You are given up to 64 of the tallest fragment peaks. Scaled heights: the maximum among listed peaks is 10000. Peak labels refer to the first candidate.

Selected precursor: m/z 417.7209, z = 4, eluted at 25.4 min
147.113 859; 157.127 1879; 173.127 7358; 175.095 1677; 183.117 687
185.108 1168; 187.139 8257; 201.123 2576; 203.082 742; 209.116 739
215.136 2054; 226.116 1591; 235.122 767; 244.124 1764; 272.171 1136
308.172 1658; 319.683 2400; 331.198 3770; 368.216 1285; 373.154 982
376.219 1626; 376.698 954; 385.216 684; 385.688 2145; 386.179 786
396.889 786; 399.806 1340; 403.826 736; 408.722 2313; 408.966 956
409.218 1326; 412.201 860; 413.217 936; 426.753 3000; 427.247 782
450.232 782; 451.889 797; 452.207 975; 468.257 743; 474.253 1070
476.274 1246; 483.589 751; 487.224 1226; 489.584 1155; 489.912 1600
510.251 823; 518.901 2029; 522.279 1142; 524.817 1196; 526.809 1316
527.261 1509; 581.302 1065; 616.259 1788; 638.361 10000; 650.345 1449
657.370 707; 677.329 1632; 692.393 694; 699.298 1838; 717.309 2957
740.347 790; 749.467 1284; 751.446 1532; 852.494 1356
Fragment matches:
mz,ion
147.113,y1
226.116,b2-H2O
308.172,internal GIH
319.683,y6 2+
331.198,y3
413.217,prec-H2O 4+
426.753,y8 2+
468.257,y4
526.809,y10 2+
616.259,b6
638.361,y6
699.298,b7-H2O
717.309,b7
751.446,y7
852.494,y8
Best hit: DKAN[Deamidated]GETVTIGIHPSK
Match confidence: 95%
Alternative assignments: none
Modified residues: deamidation on N4
Theoretical neutral mass: 1666.8526 Da
Precursor mass error: +1.1 ppm
Explained intensity: 33%
Bonds covered: 8 of 15
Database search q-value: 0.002
Protein match: Ribosomal protein RPL26 (RPL26, A0A125YI80)
Taxon: Toxoplasma gondii
Neutral mass: 1666.854 Da

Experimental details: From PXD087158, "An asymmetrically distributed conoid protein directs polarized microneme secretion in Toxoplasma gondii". The origin of the sample is Toxoplasma gondii ME49. Recorded for this sample: extract: streptavidin enrichment of biotinylated proteins, in-gel tryptic digest. Digestion: trypsin.